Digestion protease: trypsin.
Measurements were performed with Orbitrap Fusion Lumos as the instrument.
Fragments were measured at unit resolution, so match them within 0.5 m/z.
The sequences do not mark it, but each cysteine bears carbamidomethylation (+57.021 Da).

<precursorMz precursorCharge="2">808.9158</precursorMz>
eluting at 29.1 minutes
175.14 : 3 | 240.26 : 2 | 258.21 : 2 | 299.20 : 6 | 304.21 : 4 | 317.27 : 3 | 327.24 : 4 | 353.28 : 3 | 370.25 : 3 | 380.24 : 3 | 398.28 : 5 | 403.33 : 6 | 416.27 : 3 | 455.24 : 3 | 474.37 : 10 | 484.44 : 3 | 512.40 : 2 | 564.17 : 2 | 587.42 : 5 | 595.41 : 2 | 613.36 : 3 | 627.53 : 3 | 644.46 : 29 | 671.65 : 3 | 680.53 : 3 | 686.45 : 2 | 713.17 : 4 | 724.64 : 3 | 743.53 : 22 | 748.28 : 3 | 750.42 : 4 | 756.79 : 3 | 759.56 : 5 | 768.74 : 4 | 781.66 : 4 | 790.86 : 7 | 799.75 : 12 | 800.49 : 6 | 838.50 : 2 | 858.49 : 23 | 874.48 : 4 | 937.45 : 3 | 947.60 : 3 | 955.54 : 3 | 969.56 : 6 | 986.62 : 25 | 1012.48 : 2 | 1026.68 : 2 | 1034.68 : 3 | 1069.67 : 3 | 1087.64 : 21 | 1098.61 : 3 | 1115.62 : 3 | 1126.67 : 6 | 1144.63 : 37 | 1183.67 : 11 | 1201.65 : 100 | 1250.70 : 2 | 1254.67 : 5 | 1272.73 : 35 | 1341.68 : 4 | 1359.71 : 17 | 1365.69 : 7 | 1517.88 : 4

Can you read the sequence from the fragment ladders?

The precursor m/z of 808.9158 at charge 2+ translates to a neutral mass of 1615.817 Da.

Series: y; read from: C-terminus; start: water plus a proton (19.018):
y1 175.14: +156.12 = R
y2 304.21: +129.07 = E
y3 403.33: +99.12 = V
y4 474.37: +71.04 = A
y5 587.42: +113.05 = L/I
y6 644.46: +57.04 = G
y7 743.53: +99.07 = V
y8 858.49: +114.96 = D
y9 986.62: +128.13 = K/Q
y10 1087.64: +101.02 = T
y11 1144.63: +56.99 = G
y12 1201.65: +57.02 = G
y13 1272.73: +71.08 = A
y14 1359.71: +86.98 = S
y16 1517.88: +158.17 = a gap that may be A + S, or G + T (this step gives no order)
Taking the last y ion from MH+ leaves 98.94 = V

b ladder from the N-terminus, baseline proton = 1.007:
b? 258.21: +257.20 = a gap that may be A + W, or C(+57.02) + P, or E + K/Q, or R + T (this step gives no order)
b? 416.27: +158.06 = a gap that may be A + S, or G + T (this step gives no order)
b? 874.48: +458.21 = a stretch of undetermined residues

Partial sequence: V[158.17 Da]SAGGT(K/Q)DVGLAVER. Read L as L or I.

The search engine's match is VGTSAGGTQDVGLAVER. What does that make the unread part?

Gap 158.17 -> GT (158.069)
Whole peptide: calculated 1615.817 Da, measured 1615.817.

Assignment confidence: 0.99
What each peak is:
175.14 → y1
304.21 → y2
403.33 → y3
474.37 → y4
587.42 → y5
644.46 → y6
743.53 → y7
858.49 → y8
986.62 → y9
1087.64 → y10
1144.63 → y11
1201.65 → y12
1272.73 → y13
1359.71 → y14
680.53 → y14²⁺
1517.88 → y16
258.21 → b3
416.27 → b5
874.48 → b10
969.56 → y9-NH3
1069.67 → y10-H2O
1183.67 → y12-H2O
1254.67 → y13-H2O
1341.68 → y14-H2O
240.26 → b3-H2O
327.24 → b4-H2O
398.28 → b5-H2O
455.24 → b6-H2O
512.40 → b7-H2O
613.36 → b8-H2O
955.54 → b11-H2O
1012.48 → b12-H2O
317.27 → a4
1115.62 → a13
799.75 → parent-H2O²⁺